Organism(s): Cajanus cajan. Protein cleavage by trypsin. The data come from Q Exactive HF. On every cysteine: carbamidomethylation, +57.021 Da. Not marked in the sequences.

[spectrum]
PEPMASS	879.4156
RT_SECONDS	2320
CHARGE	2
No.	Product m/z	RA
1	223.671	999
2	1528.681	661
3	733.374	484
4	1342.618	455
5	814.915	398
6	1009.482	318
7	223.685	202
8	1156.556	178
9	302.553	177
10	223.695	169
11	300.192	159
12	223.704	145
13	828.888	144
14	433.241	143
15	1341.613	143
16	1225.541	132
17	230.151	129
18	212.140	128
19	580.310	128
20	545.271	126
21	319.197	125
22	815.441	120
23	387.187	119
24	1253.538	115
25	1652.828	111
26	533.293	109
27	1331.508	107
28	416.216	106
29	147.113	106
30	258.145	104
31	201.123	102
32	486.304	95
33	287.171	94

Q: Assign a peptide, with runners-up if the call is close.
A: TKGEGEFFEAEKEEK
Confidence: 99%
Alternatives: -

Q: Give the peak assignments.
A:
147.113 y1
533.293 y4
733.374 y6
1009.482 y8
1156.556 y9
1342.618 y11
1528.681 y13
828.888 y14^2
230.151 b2
287.171 b3
416.216 b4
1225.541 b11
258.145 y2-18
387.187 y3-18
212.140 b2-18

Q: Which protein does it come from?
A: 60S ribosomal protein L6 (KK1_004957, A0A151TZ72), residues 168 to 182.

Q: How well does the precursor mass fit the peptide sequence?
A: Theory gives m/z 879.4151; the error is then +0.6 ppm.

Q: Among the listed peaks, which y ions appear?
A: y1, y4, y6, y8, y9, y11, y13 and y14.

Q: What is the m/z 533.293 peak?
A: The signal at m/z 533.293 is annotated y4: the last 4 residues (KEEK), charge 1+.